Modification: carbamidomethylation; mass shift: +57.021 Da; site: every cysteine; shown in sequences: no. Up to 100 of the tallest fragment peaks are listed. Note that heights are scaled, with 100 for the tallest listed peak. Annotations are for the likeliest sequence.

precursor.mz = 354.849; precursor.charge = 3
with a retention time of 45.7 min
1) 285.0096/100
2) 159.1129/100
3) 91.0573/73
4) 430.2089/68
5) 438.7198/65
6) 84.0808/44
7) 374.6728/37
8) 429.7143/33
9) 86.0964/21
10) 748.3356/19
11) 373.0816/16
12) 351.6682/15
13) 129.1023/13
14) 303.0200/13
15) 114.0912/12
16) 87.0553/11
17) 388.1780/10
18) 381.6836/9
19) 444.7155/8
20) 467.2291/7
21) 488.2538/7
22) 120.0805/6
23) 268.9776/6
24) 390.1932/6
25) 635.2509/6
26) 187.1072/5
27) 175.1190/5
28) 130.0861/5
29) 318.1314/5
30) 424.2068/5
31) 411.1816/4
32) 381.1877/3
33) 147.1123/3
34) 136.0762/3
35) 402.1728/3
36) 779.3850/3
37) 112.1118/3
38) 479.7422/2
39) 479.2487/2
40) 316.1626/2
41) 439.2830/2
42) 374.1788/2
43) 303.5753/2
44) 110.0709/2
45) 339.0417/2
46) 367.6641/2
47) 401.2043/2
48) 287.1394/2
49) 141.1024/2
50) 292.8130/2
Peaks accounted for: y1 (175.1190), y6 (748.3356), y6++ (374.6728), y7++ (438.7198), y8++ (488.2538), b2 (187.1072), b8++ (444.7155), y7-H2O++ (429.7143), y7-NH3++ (430.2089), y8-H2O++ (479.2487), y8-NH3++ (479.7422), a2 (159.1129), imm. K-NH3 (84.0808), imm. L/I (86.0964), imm. N (87.0553)
Leading candidate: SVKACIDNR - 65%
Observed mass: 1061.525 Da

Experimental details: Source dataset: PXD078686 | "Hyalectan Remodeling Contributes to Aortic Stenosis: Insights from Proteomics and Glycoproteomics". This one is from Homo sapiens. Human aortic valve leaflets from heart transplant donors (controls) and from patients with calcific aortic valve disease, the latter split into noncalcified and calcified regions, were profiled by extracellular matrix proteomics to study hyalectan remodelling. This dataset holds the guanidine hydrochloride (core matrisome) extracts. Recorded for this sample: material: aortic valve leaflet; extract: 4 M guanidine hydrochloride extract (core matrisome), deglycosylated. Proteins were subjected to digestion with trypsin. Instrument: Q Exactive HF (fragmentation by HCD).